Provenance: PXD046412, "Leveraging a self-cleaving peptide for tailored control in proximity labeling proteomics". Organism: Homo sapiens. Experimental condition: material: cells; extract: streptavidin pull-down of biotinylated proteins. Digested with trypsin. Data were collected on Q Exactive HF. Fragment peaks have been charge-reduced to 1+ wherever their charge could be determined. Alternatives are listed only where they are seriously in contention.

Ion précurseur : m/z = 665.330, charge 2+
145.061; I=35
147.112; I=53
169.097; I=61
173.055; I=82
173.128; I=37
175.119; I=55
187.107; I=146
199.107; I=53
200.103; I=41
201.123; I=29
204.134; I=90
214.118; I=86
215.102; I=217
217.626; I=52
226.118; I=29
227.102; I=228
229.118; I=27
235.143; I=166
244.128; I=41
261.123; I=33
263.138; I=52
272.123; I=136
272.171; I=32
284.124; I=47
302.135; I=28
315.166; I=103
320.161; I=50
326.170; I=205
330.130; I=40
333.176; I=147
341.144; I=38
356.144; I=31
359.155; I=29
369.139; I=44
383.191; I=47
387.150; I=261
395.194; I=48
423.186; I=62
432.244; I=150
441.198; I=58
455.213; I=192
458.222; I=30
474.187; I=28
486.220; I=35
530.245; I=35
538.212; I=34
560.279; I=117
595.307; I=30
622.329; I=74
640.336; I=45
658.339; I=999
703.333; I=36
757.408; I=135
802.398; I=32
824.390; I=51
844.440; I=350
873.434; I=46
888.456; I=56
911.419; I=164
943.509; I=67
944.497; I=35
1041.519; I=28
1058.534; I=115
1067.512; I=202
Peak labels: 147.112 (y1 +K); 204.134 (y2 +G); 333.176 (y3 +E); 432.244 (y4 +V); 658.339 (y6 +PE); 757.408 (y7 +V); 844.440 (y8 +S); 943.509 (y9 +V); 1058.534 (y10 +D); 173.055 (b2 +GD); 272.123 (b3 +V); 387.150 (b4 +D); 486.220 (b5 +V); 187.107 (y2-NH3); 315.166 (y3-H2O); 369.139 (b4-H2O); 145.061 (a2); 244.128 (a3); 359.155 (a4); 458.222 (a5); 199.107 (internal PE-CO); 201.123 (internal EV-CO); 215.102 (internal DV); 227.102 (internal PE); 229.118 (internal EV); 284.124 (internal DVS-H2O); 302.135 (internal DVS); 326.170 (internal VPE); 330.130 (internal DVD); 455.213 (internal PEVE)
Match: GDVDVSVPEVEGK (0.99)
Calculated mass: 1328.6460 Da
Bond coverage: 10 of 12
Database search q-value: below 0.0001
Protein match: Neuroblast differentiation-associated protein AHNAK (AHNAK, Q09666)
Species: Homo sapiens
Order not fixed by the main ion series: G1-D2, P8-E9